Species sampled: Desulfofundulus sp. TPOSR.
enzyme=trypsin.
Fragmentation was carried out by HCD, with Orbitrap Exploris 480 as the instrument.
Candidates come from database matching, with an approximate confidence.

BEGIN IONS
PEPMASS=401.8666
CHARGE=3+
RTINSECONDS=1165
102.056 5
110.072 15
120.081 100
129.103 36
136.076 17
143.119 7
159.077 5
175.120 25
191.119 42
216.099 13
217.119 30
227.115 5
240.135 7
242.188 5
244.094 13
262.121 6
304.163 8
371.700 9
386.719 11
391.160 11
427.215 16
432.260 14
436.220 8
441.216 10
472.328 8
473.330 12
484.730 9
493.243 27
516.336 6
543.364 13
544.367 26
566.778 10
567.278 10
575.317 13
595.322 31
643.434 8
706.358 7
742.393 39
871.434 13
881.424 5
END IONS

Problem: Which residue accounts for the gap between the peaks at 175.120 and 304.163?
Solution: For a gap of 129.043, the match is glutamate (E), with residue mass 129.043.

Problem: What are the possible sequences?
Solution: AFNEFYKER [99%]

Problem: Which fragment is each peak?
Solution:
102.06,immonium E
120.08,immonium F
136.08,immonium Y
175.12,y1
191.12,a2
216.10,internal-NE-CO
244.09,internal-NE
262.12,internal-FN
304.16,y2
371.70,y5++
391.16,internal-FNE
427.22,y6-H2O++
432.26,y3
436.22,y6++
484.73,y7-NH3++
493.24,y7++
566.78,y8++
567.28,y8++ M+1
595.32,y4
742.39,y5
871.43,y6